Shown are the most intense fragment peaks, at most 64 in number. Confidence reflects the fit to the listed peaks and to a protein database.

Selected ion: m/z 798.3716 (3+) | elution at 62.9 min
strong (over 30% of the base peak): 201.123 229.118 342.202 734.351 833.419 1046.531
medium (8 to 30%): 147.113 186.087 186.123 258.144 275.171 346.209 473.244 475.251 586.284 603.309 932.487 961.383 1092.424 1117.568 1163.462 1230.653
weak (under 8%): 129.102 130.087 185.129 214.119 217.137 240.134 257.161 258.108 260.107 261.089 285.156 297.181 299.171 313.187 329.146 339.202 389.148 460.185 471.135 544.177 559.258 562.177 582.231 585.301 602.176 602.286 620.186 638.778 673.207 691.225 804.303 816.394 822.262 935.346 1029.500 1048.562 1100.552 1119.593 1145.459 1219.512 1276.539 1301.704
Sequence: DLLMEEDDMALANVVMQEAQK
Confidence: 99%
Elemental formula: C99H165N25O37S3
Error: -1.3 ppm
Source protein: Condensin-2 complex subunit D3 (NCAPD3, P42695)
Organism: Homo sapiens
Precursor neutral mass: 2392.093 Da
Residues the ladder does not order: D1-L2, E6-D8
Fragment annotation: 147.113 y1; 275.171 y2; 346.209 y3; 475.251 y4; 603.309 y5; 734.351 y6; 833.419 y7; 932.487 y8; 1046.531 y9; 1117.568 y10; 1230.653 y11; 229.118 b2; 342.202 b3; 473.244 b4; 602.286 b5; 961.383 b8; 1092.424 b9; 1163.462 b10; 1276.539 b11; 129.102 y1-H2O; 130.087 y1-NH3; 257.161 y2-H2O; 258.144 y2-NH3; 585.301 y5-H2O; 586.284 y5-NH3; 816.394 y7-NH3; 1029.500 y9-NH3; 1145.459 b10-H2O; 201.123 a2; 185.129 int(AL); 186.087 int(AN); 186.123 int(NV-CO); 214.119 int(NV); 258.108 int(QE); 260.107 int(MQ); 261.089 int(ME); 285.156 int(ANV); 299.171 int(LAN); 313.187 int(NVV); 329.146 int(QEA); 389.148 int(MQE); 460.185 int(MQEA)

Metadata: Sampled organism(s): Homo sapiens. The protease here was trypsin. Fragmentation: HCD.